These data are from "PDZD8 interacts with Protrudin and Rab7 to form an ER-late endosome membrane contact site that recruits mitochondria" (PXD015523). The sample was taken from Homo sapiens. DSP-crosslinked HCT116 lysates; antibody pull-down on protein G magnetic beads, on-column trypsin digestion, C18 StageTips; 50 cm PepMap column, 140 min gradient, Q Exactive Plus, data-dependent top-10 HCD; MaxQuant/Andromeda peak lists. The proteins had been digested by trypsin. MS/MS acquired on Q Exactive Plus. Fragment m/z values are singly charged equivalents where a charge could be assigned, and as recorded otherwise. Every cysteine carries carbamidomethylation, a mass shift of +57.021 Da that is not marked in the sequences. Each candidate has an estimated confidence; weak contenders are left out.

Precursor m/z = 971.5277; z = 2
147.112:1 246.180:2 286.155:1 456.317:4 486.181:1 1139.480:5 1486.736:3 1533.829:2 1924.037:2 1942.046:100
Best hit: LSQVLRDLEDESTPIVK
Confidence in the match: 0.60
Other possibilities: none found
Neutral mass: 1941.041 Da
Peak annotations:
p 1942.046
y4 456.317
b13 1486.736
y2 246.180
y1 147.112